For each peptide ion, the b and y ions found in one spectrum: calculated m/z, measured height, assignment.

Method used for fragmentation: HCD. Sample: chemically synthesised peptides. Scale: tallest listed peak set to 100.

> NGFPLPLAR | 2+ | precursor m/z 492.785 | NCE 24
666.4297   100% "y6"
319.1401   48% "b3"
172.0717   13% "b2"
333.7185   11% "y6^2+"
456.2929   8% "y4"
407.2527   5% "y7^2+"
569.3770   2% "y5"
813.4981   1% "y7"

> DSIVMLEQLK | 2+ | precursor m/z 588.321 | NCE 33
761.4226   100% "y6"
860.4910   90% "y7"
316.1503   39% "b3"
630.3821   39% "y5"
517.2980   23% "y4"
203.0663   17% "b2"
415.2187   14% "b4"
388.2554   13% "y3"
147.1128   9% "y1"
260.1969   9% "y2"
973.5751   8% "y8"
1029.5286   3% "b9"
546.2592   2% "b5"
381.2149   1% "y6^2+"
430.7491   1% "y7^2+"

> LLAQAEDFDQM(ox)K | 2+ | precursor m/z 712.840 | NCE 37
227.1754   100% "b2"
294.1482   26% "y2"
999.4088   26% "y8"
684.3021   21% "y5"
537.2337   20% "y4"
298.2125   17% "b3"
799.3291   17% "y6"
928.3717   15% "y7"
422.2068   12% "y3"
1198.5045   11% "y10"
147.1128   7% "y1"
426.2711   3% "b4"
1127.4674   3% "y9"
497.3082   2% "b5"

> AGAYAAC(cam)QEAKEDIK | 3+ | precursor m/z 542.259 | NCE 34
260.1969   100% "y2"
631.8059   77% "y11^2+"
129.0659   62% "b2"
596.2874   54% "y10^2+"
147.1128   48% "y1"
560.7688   36% "y9^2+"
200.1030   34% "b3"
713.3376   33% "y12^2+"
703.3985   28% "y6"
832.4411   25% "y7"
1120.5303   23% "y9"
960.4996   21% "y8"
1191.5674   19% "y10"
504.2664   15% "y4"
777.3669   12% "y14^2+"
363.1663   11% "b4"
1262.6045   9% "y11"
375.2238   7% "y3"
748.8561   6% "y13^2+"
434.2034   5% "b5"
683.2906   3% "b13^2+"
480.7535   2% "y8^2+"
665.2712   2% "b7"

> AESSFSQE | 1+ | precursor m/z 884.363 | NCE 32
201.0870   100% "b2"
363.1510   67% "y3"
276.1190   55% "y2"
288.1190   49% "b3"
375.1510   40% "b4"
522.2195   24% "b5"
609.2515   16% "b6"
510.2195   14% "y4"
684.2835   14% "y6"

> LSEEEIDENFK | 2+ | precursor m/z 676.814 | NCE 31
652.2937   100% "y5"
765.3777   65% "y6"
894.4203   62% "y7"
1023.4630   57% "y8"
201.1234   50% "b2"
1239.5376   50% "y10"
537.2667   41% "y4"
1152.5055   40% "y9"
408.2242   35% "y3"
147.1128   26% "y1"
294.1812   21% "y2"
588.2512   13% "b5"
459.2086   11% "b4"
330.1660   10% "b3"
383.1925   4% "y6^2+"

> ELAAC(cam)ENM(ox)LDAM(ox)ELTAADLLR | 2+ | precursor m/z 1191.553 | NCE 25
759.4359   100% "y7"
658.3882   85% "y6"
1334.6620   83% "y12"
587.3511   66% "y5"
516.3140   64% "y4"
999.4525   57% "y17^2+"
1219.6351   57% "y11"
1070.4896   56% "y19^2+"
1034.9711   55% "y18^2+"
1001.5626   53% "y9"
1447.7461   53% "y13"
1148.5980   52% "y10"
872.5200   49% "y8"
175.1190   42% "y1"
401.2871   36% "y3"
1708.8245   34% "y15"
935.3597   26% "b8"
1163.4707   25% "b10"
1594.7815   25% "y14"
288.2030   24% "y2"
1048.4438   23% "b9"
1837.8671   20% "y16"
1234.5078   19% "b11"
1623.6699   11% "b14"
674.2814   9% "b6"
1510.5858   9% "b13"
385.2082   7% "b4"
545.2388   7% "b5"
788.3243   7% "b7"
1724.7175   7% "b15"

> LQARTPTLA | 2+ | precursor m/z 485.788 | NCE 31
768.4363   100% "b7"
729.4254   97% "y7"
203.1390   31% "y2"
857.4839   26% "y8"
242.1499   21% "b2"
570.3358   14% "b5"
384.7218   10% "b7^2+"
658.3882   10% "y6"
881.5203   8% "b8"
285.6715   4% "b5^2+"

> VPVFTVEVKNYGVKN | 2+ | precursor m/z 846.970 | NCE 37
197.1284   100% "b2"
261.1557   25% "y2"
296.1969   19% "b3"
694.3519   11% "y6"
772.4240   11% "b7"
822.4468   10% "y7"
1050.5579   10% "y9"
1250.6740   10% "y11"
443.2653   9% "b4"
544.3130   8% "b5"
580.3090   8% "y5"
1149.6262   8% "y10"
417.2456   7% "y4"
921.5153   7% "y8"
1397.7423   7% "y12"
1496.8108   3% "y13"
133.0608   2% "y1"
360.2242   2% "y3"
625.8406   2% "y11^2+"
643.3813   2% "b6"
699.3748   2% "y12^2+"
871.4924   2% "b8"

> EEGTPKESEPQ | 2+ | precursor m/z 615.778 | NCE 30
244.1292   100% "y2"
814.3941   28% "y7"
987.4266   25% "b9"
147.0764   12% "y1"
972.4633   10% "y9"
259.0925   8% "b2"
858.3840   3% "b8"
316.1139   2% "b3"
407.7007   2% "y7^2+"
417.1616   2% "b4"

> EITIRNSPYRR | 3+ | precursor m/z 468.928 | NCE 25
581.8256   100% "y9^2+"
175.1190   22% "y1"
615.8331   20% "b10^2+"
243.1339   12% "b2"
396.7092   7% "y6^2+"
531.3018   7% "y8^2+"
591.3362   7% "y4"
638.3677   7% "y10^2+"
296.1717   5% "y4^2+"
339.6877   5% "y5^2+"
474.7597   5% "y7^2+"
494.2834   2% "y3"
727.4097   2% "b6"
814.4418   2% "b7"
331.2201   1% "y2"

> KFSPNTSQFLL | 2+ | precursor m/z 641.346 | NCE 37
890.4366   100% "b8"
1037.5051   60% "b9"
245.1860   45% "y2"
762.3781   29% "b7"
132.1019   28% "y1"
675.3461   28% "b6"
363.2027   20% "b3"
574.2984   20% "b5"
276.1707   12% "b2"
338.1767   12% "b6^2+"
519.2562   8% "b9^2+"
1150.5891   4% "b10"
287.6528   3% "b5^2+"
381.6927   3% "b7^2+"
460.2554   3% "b4"
445.7220   2% "b8^2+"
392.2544   1% "y3"

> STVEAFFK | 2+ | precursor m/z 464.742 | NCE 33
641.3293   100% "y5"
740.3978   87% "y6"
294.1812   71% "y2"
512.2867   54% "y4"
189.0870   46% "b2"
441.2496   34% "y3"
147.1128   30% "y1"
841.4454   7% "y7"
370.7025   3% "y6^2+"
417.1980   1% "b4"